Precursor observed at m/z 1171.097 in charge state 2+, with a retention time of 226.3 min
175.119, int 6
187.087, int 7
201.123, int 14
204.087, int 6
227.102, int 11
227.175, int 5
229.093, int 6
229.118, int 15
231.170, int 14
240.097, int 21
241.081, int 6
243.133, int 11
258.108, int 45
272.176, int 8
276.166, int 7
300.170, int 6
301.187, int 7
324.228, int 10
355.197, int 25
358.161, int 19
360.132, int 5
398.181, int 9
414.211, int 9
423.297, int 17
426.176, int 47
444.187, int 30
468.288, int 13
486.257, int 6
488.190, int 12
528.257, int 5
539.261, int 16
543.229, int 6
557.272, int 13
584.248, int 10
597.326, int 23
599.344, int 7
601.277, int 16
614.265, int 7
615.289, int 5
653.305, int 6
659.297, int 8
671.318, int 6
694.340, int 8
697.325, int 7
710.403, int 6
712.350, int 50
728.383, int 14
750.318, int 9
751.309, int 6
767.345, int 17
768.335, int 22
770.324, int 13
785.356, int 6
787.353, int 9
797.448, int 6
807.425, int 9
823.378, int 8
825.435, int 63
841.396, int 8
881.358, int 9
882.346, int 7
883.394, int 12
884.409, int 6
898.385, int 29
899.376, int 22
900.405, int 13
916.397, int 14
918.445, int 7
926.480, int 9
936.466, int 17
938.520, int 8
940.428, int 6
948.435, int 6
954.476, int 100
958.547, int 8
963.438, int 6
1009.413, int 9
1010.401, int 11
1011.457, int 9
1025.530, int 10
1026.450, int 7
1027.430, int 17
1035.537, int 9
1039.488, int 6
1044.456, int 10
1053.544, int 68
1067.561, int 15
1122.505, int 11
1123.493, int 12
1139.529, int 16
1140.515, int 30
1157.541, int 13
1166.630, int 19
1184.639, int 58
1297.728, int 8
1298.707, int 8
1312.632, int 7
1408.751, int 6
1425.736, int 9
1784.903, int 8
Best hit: EQWLNNMQIPEKLEDLEVI
Probability: 99%
Matched intensity: 46% | Cleavages seen: 10 of 18 | Measured neutral mass: 2340.179 Da | Specificity: one end was not made by the enzyme | Order taken from the database: E1-Q2, P10-E11, K12-E17, V18-I19
Matched peaks: 231.170 y2, 240.097 b2-H2O, 241.081 b2-NH3, 258.108 b2, 355.197 int. PEK, 358.161 int. LED, 360.132 int. NNM, 414.211 int. WLN, 426.176 b3-H2O, 444.187 b3, 486.257 int. KLED, 488.190 int. NNMQ, 528.257 int. WLNN, 539.261 b4-H2O, 557.272 b4, 597.326 int. PEKLE, 653.305 b5-H2O, 671.318 b5, 712.350 int. PEKLED, 767.345 b6-H2O, 768.335 b6-NH3, 785.356 b6, 898.385 b7-H2O, 899.376 b7-NH3, 916.397 b7, 958.547 y8, 1026.450 b8-H2O, 1027.430 b8-NH3, 1044.456 b8, 1139.529 b9-H2O, 1140.515 b9-NH3, 1157.541 b9, 1166.630 y10-H2O, 1184.639 y10, 1297.728 y11, 1408.751 y12-NH3, 1784.903 y15

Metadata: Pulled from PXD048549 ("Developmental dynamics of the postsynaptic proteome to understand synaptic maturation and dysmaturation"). Species in the dataset: Callithrix jacchus and Mus musculus. Recorded for this sample: health: normal; time: adult; extract: postsynaptic density fraction. The digesting enzyme was trypsin. Fragmentation by HCD; spectra measured on Q Exactive HF-X.